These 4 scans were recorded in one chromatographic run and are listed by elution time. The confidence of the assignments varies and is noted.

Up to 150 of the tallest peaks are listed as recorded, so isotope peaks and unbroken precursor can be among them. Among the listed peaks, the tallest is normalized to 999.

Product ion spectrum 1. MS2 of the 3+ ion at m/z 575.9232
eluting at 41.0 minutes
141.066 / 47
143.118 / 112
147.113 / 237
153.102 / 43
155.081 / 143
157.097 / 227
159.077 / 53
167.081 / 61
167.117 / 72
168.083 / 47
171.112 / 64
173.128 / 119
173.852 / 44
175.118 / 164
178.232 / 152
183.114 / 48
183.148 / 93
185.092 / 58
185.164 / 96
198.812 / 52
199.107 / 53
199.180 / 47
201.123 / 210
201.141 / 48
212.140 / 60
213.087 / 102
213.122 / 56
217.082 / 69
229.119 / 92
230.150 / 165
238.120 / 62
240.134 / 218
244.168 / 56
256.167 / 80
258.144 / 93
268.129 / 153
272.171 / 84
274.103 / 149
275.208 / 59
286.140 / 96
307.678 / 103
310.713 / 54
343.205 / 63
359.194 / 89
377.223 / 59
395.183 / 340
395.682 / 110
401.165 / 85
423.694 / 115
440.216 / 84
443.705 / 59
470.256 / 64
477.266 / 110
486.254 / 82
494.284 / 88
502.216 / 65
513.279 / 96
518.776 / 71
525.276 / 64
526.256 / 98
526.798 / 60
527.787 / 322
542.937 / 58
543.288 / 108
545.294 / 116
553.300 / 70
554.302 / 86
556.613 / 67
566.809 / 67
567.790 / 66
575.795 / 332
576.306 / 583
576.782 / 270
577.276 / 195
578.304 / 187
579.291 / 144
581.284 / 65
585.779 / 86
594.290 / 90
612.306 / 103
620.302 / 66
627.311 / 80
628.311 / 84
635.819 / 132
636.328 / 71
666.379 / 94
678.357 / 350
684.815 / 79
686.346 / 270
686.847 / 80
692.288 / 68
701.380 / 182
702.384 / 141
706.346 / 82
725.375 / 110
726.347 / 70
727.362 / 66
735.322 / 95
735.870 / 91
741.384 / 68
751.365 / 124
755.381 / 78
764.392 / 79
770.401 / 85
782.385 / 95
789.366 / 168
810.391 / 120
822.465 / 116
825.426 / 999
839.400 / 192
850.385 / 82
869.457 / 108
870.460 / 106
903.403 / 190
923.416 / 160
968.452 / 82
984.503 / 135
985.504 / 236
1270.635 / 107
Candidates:
1. SSSLT(+79.97)PGLGGPDSM(+15.99)APR | favoured, 70%
2. SSS(+79.97)LTPGLGGPDSM(+15.99)APR | outside chance, 5%
3. S(+79.97)SSLTPGLGGPDSM(+15.99)APR | outside chance, 5%
4. anything else | outside chance, 20%
Peak annotations under the best match: 395.183 is y7^2+ | 839.400 is y9-64 | 903.403 is y9 | 789.366 is y7 | 175.118 is y1 | 423.694 is y8^2+ | 395.682 is y7^2+ isotope | 725.375 is b8-98 | 612.306 is b7-98 | 513.279 is y5-64 | 782.385 is y8-64 | 585.779 is y12^2+ | 272.171 is y2 | 627.311 is y13-98^2+ | 727.362 is y15-98^2+ | 343.205 is y3

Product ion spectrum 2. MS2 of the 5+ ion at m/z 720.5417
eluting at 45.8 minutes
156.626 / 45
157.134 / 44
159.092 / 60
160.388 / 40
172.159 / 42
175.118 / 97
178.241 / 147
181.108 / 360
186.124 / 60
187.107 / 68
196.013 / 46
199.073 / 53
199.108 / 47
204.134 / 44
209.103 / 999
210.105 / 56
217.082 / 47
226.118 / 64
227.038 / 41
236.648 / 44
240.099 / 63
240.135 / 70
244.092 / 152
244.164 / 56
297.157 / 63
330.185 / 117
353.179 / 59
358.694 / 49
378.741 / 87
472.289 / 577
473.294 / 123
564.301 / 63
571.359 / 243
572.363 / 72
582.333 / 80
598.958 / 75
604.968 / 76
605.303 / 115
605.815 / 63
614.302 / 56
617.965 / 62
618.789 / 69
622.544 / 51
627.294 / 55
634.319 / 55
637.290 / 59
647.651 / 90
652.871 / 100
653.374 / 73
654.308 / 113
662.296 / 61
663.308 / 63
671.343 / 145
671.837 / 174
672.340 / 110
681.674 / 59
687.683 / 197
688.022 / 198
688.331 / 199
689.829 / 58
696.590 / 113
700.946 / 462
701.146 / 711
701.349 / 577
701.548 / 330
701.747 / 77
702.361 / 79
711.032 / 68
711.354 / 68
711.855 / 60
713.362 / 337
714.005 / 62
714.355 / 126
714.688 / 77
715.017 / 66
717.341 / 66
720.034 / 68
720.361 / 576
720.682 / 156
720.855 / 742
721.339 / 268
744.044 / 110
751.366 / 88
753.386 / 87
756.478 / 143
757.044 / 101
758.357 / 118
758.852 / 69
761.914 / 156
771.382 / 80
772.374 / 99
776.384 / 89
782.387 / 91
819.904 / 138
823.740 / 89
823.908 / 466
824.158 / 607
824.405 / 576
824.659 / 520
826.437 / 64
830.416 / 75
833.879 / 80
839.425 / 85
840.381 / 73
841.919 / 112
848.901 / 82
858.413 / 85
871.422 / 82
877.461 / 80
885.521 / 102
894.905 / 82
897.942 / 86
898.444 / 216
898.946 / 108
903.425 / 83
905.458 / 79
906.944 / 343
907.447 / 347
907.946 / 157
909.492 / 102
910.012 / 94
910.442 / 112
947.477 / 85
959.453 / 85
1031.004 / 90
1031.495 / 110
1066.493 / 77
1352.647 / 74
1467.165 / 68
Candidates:
1. HAPGVS(+79.97)KEDAEEQTVKPGPEEAMSEEGKVPLSR | probable, 85%
2. anything else | outside chance, 15%
Peak annotations: 209.103 is b2 | 701.146 is precursor-98^5+ isotope | 701.349 is precursor-98^5+ 2nd isotope | 472.289 is y4 | 700.946 is precursor-98^5+ | 181.108 is a2 | 907.447 is y17^2+ isotope | 906.944 is y17^2+ | 701.548 is precursor-98^5+ 3rd isotope | 571.359 is y5 | 898.444 is y17-17^2+ | 907.946 is y17^2+ 2nd isotope | 756.478 is y7 | 714.355 is y20^3+ | 473.294 is y4 isotope | 330.185 is b7-98^2+ | 605.303 is y17^3+ isotope | 898.946 is y17-17^2+ isotope | 885.521 is y8 | 757.044 is y21^3+ | 772.374 is y14-18^2+ | 175.118 is y1 | 647.651 is y18^3+ | 378.741 is y7^2+ | 897.942 is y17-18^2+ | 858.413 is y16^2+ | 903.425 is b9-98 | 714.688 is y20^3+ isotope | 604.968 is y17^3+ | 572.363 is y5 isotope | 715.017 is y20^3+ 2nd isotope | 226.118 is int. APG | 210.105 is b2 isotope | 236.648 is y4^2+

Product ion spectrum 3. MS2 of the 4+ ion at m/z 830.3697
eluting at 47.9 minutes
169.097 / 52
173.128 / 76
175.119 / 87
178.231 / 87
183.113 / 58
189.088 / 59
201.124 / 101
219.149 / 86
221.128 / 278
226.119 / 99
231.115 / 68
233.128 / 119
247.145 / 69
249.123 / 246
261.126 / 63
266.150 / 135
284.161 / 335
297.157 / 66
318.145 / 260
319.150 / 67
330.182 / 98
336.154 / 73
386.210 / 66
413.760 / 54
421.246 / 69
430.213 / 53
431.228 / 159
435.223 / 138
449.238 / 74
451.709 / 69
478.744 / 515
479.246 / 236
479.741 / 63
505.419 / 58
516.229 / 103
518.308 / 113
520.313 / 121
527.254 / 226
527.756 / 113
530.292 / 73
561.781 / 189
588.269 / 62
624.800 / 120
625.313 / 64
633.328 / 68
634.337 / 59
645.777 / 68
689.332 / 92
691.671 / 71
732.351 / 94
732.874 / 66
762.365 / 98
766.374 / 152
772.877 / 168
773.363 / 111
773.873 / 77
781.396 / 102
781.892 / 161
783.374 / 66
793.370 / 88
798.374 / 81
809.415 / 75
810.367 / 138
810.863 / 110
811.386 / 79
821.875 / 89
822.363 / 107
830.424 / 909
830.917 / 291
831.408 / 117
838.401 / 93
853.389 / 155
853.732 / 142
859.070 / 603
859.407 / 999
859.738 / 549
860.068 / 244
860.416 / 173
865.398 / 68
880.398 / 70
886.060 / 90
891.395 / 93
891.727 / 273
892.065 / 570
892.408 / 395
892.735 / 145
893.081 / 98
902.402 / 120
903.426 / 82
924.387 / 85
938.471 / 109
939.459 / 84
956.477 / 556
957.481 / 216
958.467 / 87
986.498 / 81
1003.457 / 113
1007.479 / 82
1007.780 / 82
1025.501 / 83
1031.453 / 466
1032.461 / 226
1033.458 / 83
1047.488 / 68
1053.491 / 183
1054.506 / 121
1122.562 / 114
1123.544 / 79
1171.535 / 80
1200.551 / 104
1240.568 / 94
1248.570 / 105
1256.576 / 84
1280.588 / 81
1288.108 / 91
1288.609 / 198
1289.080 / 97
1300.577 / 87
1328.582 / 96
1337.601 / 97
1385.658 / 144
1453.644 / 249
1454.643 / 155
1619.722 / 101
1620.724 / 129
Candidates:
1. LSTFVPYQDRGGQEPAGAGS(+79.97)PS(+79.97)PPEDRNTK | probable, 85%
2. anything else | outside chance, 15%
Peak annotations: 956.477 is y8 | 478.744 is y8^2+ | 284.161 is b3-18 | 318.145 is int. STF-18 | 479.246 is y8^2+ isotope | 957.481 is y8 isotope | 561.781 is y10-98^2+ | 431.228 is b4-18 | 435.223 is int. STFV | 1122.562 is y10-98 | 518.308 is y4 | 938.471 is y8-18 | 201.124 is b2 | 226.119 is int. PAG | 762.365 is y6 | 838.401 is b15^2+ | 821.875 is y16-98^2+ | 924.387 is y25^3+ | 939.459 is y8-17 | 1025.501 is y9-98 | 173.128 is a2 | 449.238 is b4 | 530.292 is b5-18 | 336.154 is int. STF | 421.246 is a4 | 865.398 is b16-17^2+ | 633.328 is y5 | 319.150 is int. STF-18 isotope | 297.157 is int. PAGA | 183.113 is b2-18 | 430.213 is y7^2+

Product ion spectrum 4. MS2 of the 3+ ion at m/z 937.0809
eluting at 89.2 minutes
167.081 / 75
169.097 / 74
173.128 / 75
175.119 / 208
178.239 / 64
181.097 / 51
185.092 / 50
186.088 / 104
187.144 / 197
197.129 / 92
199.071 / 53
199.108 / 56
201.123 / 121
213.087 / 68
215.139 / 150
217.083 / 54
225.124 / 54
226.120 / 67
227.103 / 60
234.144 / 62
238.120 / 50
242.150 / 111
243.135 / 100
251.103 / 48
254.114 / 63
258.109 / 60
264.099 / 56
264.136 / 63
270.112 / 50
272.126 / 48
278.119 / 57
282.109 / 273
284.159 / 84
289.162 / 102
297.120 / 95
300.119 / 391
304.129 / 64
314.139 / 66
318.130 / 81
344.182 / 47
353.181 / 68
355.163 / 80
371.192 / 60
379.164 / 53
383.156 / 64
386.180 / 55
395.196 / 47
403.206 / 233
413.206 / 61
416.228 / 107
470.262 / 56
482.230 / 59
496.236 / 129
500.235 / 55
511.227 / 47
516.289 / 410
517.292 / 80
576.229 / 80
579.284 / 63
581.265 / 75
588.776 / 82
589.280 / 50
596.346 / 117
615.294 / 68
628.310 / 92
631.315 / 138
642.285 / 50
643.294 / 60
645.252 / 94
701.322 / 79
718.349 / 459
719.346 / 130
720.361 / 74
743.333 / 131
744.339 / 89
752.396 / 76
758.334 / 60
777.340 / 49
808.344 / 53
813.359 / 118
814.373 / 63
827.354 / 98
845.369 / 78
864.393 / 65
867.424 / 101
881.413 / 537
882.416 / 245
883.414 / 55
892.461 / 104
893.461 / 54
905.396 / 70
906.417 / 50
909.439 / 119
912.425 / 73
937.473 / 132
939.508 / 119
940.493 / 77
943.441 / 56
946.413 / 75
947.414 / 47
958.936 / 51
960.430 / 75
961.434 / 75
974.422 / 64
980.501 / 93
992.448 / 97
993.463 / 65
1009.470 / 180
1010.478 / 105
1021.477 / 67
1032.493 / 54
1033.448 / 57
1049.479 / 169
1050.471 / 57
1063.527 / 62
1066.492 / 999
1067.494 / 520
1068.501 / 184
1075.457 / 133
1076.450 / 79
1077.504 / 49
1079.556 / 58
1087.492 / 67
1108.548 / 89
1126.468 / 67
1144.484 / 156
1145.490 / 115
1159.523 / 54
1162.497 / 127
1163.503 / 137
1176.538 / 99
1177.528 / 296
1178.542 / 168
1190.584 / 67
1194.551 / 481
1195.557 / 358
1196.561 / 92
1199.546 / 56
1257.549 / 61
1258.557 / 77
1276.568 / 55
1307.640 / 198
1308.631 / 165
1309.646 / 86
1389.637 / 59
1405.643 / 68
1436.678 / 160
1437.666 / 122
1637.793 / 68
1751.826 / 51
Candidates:
1. (+42.01)-SSTLS(+79.97)PTDFDSLEIQGQYSDINNR | favoured, 75%
2. (+42.01)-SSTLSPT(+79.97)DFDSLEIQGQYSDINNR | outside chance, 20%
Peak annotations under the best match: 1066.492 is y9 | 881.413 is y7 | 1067.494 is y9 isotope | 1194.551 is y10 | 718.349 is y6 | 516.289 is y4 | 300.119 is b3-18 | 1195.557 is y10 isotope | 1177.528 is y10-17 | 882.416 is y7 isotope | 403.206 is y3 | 175.119 is y1 | 1307.640 is y11 | 187.144 is int. TL-28 | 1068.501 is y9 2nd isotope | 1009.470 is y8 | 1178.542 is y10-17 isotope | 1436.678 is y12 | 215.139 is int. TL | 631.315 is y5 | 1163.503 is b11-98 isotope | 1075.457 is b10-98 | 496.236 is y8-18^2+ | 1162.497 is b11-98 | 201.123 is int. SL | 813.359 is b8-98 | 242.150 is int. IQ | 1010.478 is y8 isotope | 186.088 is int. QG | 289.162 is y2 | 243.135 is int. LE | 1176.538 is y10-18 | 992.448 is y8-17 | 197.129 is int. TL-18 | 1196.561 is y10 2nd isotope | 588.776 is y10-18^2+ | 318.130 is b3 | 576.229 is int. PTDFD | 517.292 is y4 isotope | 701.322 is y6-17 | 960.430 is b9-98 | 961.434 is b9-98 isotope | 173.128 is int. SL-28 | 353.181 is int. EIQ-18 | 864.393 is y7-17 | 413.206 is b4-18 | 371.192 is int. EIQ | 199.108 is int. PT | 386.180 is y3-17 | 883.414 is y7 2nd isotope | 500.235 is b5-98 | 217.083 is b2 | 225.124 is int. LE-18 | 379.164 is int. QYS | 199.071 is b2-18 | 1751.826 is y15 | 181.097 is int. PT-18 | 589.280 is y10-18^2+ isotope | 251.103 is int. YS

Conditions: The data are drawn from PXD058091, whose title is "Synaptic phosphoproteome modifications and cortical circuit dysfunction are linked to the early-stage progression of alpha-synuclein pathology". The sample was prepared from Mus musculus. Digest: trypsin. Acquisition details: instrument Orbitrap Fusion Lumos, fragmentation HCD.